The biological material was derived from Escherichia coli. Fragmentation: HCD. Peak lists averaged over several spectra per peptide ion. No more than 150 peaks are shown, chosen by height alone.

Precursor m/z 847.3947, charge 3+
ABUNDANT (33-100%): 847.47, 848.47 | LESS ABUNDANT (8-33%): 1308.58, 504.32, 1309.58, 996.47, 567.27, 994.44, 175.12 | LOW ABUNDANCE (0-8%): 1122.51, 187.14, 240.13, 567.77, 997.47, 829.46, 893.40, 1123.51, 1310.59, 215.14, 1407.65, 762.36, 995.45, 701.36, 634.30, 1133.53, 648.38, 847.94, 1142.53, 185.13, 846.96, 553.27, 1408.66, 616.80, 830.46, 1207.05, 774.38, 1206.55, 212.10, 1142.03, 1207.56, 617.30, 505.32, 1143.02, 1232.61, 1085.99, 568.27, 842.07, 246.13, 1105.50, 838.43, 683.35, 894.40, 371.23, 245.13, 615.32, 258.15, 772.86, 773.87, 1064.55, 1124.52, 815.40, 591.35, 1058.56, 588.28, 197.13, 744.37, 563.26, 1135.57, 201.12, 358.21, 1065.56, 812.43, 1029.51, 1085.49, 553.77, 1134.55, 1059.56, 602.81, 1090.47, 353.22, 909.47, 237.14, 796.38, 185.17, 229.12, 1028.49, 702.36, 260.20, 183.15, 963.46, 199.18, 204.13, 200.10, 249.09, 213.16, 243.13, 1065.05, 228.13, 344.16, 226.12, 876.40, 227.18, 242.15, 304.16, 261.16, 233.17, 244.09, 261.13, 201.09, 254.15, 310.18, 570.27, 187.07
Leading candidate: KEIDEYFAHVWQTMQAC[+57.0215]IDR, 99%
Mods: carbamidomethylation on C17; Elemental formula: C112H166N30O34S2; Theoretical neutral mass: 2539.1624 Da; Bonds covered: 14 of 19; Protein: L-serine dehydratase 1 (sdaA, P16095); Order not shown by the fragments: D4-E5, Y6-A8, C17-D19
Peaks accounted for: 1308.58 -> y10, 1309.58 -> y10 isotope, 996.47 -> b8, 567.27 -> b9++, 994.44 -> y8, 175.12 -> y1, 1122.51 -> y9, 240.13 -> b2-H2O, 567.77 -> b9++ isotope, 997.47 -> b8 isotope, 893.40 -> y7, 1123.51 -> y9 isotope, 1310.59 -> y10 2nd isotope, 215.14 -> internal-EI-CO, 1407.65 -> y11, 762.36 -> y6, 995.45 -> y8 isotope, 634.30 -> y5, 1133.53 -> b9, 1142.53 -> y18++ isotope, 1408.66 -> y11 isotope, 616.80 -> b10++, 1207.05 -> y19++ isotope, 1206.55 -> y19++, 1142.03 -> y18++, 1207.56 -> y19++ 2nd isotope, 617.30 -> b10++ isotope, 1143.02 -> y18++ 2nd isotope, 1232.61 -> b10, 1085.99 -> y17++ isotope, 568.27 -> b9++ 2nd isotope, 1105.50 -> y9-NH3, 894.40 -> y7 isotope, 371.23 -> b3, 258.15 -> b2, 772.86 -> y12++, 1124.52 -> y9 2nd isotope, 815.40 -> b13-H2O++, 563.26 -> y4, 1135.57 -> b9 2nd isotope, 201.12 -> internal-ID-CO, 1085.49 -> y17++, 1134.55 -> b9 isotope, 353.22 -> b3-H2O, 237.14 -> internal-HV, 229.12 -> internal-ID, 963.46 -> y15++, 200.10 -> internal-QA, 243.13 -> internal-EI